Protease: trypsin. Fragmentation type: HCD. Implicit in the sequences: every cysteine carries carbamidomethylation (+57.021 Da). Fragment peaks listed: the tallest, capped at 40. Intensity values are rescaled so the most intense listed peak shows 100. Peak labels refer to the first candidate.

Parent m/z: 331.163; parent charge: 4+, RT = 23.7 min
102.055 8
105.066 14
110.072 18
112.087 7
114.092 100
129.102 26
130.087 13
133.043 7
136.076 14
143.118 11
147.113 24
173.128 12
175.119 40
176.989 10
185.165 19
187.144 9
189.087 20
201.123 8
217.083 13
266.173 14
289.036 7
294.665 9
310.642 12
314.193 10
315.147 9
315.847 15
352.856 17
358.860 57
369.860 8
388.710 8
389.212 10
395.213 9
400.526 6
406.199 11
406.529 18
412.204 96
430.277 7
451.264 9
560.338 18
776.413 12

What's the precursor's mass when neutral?
1320.623 Da, from (m/z − 1.00728) × 4.

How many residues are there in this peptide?
10 residues long.

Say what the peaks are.
102.055 is imm. E; 112.087 is imm. R-NH3; 133.043 is imm. C(cam); 175.119 is y1; 266.173 is y4(2+); 314.193 is y2-NH3; 315.847 is y7(3+); 358.860 is y8(3+); 395.213 is y6(2+); 412.204 is y9(3+)

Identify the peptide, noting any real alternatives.
SCEREESLRR 0.99